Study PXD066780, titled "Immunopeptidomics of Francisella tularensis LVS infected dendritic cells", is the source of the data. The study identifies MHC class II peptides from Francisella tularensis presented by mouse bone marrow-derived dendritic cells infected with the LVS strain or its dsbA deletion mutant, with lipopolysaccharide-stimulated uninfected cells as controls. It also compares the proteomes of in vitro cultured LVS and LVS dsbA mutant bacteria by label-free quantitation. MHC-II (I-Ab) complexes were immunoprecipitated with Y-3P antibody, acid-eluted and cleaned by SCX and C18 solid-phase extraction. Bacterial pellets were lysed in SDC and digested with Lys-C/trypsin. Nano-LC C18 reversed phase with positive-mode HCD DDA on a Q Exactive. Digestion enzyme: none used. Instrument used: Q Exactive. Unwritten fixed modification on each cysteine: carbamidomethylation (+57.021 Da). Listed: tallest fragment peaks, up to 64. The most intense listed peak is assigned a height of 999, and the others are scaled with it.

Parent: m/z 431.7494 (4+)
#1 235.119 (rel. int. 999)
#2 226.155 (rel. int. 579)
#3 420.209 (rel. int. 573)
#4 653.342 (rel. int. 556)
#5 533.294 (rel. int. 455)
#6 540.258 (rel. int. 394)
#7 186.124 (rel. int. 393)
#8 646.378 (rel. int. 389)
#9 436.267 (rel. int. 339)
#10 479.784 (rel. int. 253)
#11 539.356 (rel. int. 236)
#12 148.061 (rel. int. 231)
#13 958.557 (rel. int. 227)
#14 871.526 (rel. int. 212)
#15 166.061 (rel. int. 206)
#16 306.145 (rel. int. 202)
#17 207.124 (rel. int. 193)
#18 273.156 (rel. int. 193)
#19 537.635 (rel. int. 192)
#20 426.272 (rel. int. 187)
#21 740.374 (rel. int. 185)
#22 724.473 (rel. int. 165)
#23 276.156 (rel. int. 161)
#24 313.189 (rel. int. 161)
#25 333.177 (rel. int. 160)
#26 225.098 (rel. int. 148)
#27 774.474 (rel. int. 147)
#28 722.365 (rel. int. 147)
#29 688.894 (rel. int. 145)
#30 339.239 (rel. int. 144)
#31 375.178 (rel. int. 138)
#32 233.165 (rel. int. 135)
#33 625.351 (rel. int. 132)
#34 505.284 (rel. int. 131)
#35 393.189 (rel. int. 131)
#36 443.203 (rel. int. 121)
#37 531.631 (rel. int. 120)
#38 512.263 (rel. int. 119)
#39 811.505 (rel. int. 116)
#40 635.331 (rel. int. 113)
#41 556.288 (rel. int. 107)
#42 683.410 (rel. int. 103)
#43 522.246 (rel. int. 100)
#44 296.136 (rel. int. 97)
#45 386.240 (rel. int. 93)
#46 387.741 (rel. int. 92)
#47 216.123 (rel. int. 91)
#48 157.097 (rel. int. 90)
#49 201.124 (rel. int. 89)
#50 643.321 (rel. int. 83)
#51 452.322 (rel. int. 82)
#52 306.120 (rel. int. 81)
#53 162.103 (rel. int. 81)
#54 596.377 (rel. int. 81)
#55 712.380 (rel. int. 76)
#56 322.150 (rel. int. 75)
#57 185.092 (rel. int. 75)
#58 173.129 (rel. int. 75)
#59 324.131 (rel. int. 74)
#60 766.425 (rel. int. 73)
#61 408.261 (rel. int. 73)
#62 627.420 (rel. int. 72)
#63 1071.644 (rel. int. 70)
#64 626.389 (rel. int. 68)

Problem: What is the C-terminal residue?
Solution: E, glutamate.

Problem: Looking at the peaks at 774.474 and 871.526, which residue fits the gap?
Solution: That is a gap of 97.052, so it matches proline (P) (residue mass 97.053).

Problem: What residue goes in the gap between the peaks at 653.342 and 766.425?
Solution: The gap comes to 113.083. The residue that fits is leucine or isoleucine (L/I), residue mass 113.084.

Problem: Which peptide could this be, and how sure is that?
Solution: IPHSAFISPKIISGKE
ID confidence: 0.99
Other contenders: none in contention

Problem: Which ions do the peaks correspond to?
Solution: 148.06 [y1], 276.16 [y2], 333.18 [y3], 420.21 [y4], 533.29 [y5], 646.38 [y6], 774.47 [y7], 387.74 [y7++], 871.53 [y8], 436.27 [y8++], 958.56 [y9], 479.78 [y9++], 1071.64 [y10], 688.89 [y13++], 505.28 [y14+++], 537.64 [y15+++], 653.34 [b6], 766.43 [b7], 635.33 [b6-H2O], 625.35 [a6], 273.16 [int. SGK], 296.14 [int. HSA], 306.15 [int. SAF], 313.19 [int. SPK], 322.15 [int. PHS], 339.24 [int. PKI], 386.24 [int. ISGK], 393.19 [int. PHSA], 426.27 [int. ISPK], 443.20 [int. HSAF], 452.32 [int. PKII], 539.36 [int. PKIIS], 540.26 [int. PHSAF], 596.38 [int. PKIISG]

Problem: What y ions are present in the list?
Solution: y1, y2, y3, y4, y5, y6, y7, y8, y9, y10, y13, y14 and y15.

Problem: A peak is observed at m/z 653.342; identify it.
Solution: The peak at m/z 653.342 belongs to b6, i.e. the first 6 residues (IPHSAF), charge 1+.

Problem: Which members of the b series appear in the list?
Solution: b6 and b7.

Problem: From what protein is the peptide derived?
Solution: Homeodomain-interacting protein kinase 3 (Hipk3, Q9ERH7, Mus musculus), residues 778 to 793.